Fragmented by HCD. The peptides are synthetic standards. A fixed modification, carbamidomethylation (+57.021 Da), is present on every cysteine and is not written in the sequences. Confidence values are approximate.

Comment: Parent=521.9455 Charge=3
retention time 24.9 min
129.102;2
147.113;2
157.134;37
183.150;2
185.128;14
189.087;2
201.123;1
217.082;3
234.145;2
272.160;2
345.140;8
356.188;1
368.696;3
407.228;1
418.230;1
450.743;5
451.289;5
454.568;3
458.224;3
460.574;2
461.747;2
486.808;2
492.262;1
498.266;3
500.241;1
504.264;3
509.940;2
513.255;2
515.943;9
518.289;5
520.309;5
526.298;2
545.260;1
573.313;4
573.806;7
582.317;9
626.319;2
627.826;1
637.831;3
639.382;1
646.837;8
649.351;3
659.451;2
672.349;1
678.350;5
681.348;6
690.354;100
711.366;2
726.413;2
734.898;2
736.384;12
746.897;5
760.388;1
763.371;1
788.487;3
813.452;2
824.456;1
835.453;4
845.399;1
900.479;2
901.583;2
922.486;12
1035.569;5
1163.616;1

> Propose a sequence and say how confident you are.
1. ALSEQLSVSEGTKSK	near certain, 99%

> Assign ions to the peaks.
  129.10 y(1)-H2O
  147.11 y(1)
  157.13 a(2)
  185.13 b(2)
  189.09 int. SE-CO
  201.12 int. LS
  217.08 int. SE
  234.15 y(2)
  272.16 b(3)
  345.14 int. SEQ
  368.70 y(7) 2+
  418.23 y(8) 2+
  458.22 int. LSEQ
  460.57 y(13) 3+
  461.75 y(9) 2+
  498.27 y(14) 3+
  515.94 parent-H2O 3+
  518.29 y(10) 2+
  520.31 y(5)
  573.31 y(11)-H2O 2+
  573.81 y(11)-NH3 2+
  582.32 y(11) 2+
  637.83 y(12)-H2O 2+
  646.84 y(12) 2+
  649.35 y(6)
  681.35 y(13)-H2O 2+
  690.35 y(13) 2+
  711.37 b(7)-H2O
  736.38 y(7)
  746.90 y(14) 2+
  835.45 y(8)
  922.49 y(9)
  1035.57 y(10)
  1163.62 y(11)